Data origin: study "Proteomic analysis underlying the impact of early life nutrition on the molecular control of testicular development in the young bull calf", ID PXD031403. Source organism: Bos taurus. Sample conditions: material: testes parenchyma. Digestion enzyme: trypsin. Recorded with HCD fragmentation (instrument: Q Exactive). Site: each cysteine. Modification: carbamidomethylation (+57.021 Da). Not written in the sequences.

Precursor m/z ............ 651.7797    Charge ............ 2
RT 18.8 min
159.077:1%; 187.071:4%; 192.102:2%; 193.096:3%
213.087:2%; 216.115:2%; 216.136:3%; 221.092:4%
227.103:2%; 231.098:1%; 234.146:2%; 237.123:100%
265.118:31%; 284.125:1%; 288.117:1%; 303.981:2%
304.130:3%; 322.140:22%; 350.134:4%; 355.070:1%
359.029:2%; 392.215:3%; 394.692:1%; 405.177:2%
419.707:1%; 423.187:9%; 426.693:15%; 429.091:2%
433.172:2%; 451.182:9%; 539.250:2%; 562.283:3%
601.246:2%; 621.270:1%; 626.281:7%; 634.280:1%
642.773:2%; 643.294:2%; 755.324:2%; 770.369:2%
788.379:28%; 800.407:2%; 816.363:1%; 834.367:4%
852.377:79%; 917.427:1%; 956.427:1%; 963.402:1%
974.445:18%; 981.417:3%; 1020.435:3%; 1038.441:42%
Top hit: TYGEPESM[Oxidation]GTSK
Chance of being right: 99%
PTMs: oxidation on M8
Elemental formula: C53H83N13O23S
Precursor error: +0.2 ppm
Intensity explained: 93%
From protein: EMD protein (EMD, Q3SX08)
Position in protein: 105-116
Precursor neutral mass: 1301.545 Da
Order not fixed by the main ion series: T1-Y2, G9-T10, S11-K12
Fragment assignments: y2 = 234.146, y4 = 392.215, y5 = 539.250, y6 = 626.281, y7 = 755.324, y8 = 852.377, y8++ = 426.693, y9 = 981.417, y10 = 1038.441, b2 = 265.118, b3 = 322.140, b4 = 451.182, y2-H2O = 216.136, y6-CH4SO = 562.283, y8-CH4SO = 788.379, y8-H2O = 834.367, y8-CH4SO++ = 394.692, y9-CH4SO = 917.427, y9-H2O = 963.402, y10-CH4SO = 974.445, y10-H2O = 1020.435, b3-H2O = 304.130, b4-H2O = 433.172, a2 = 237.123, a4 = 423.187, p-H2O++ = 642.773, int(GT) = 159.077, int(GE) = 187.071, int(YG-CO) = 193.096, int(YG) = 221.092, int(EP) = 227.103, int(GEP) = 284.125, int(YGE) = 350.134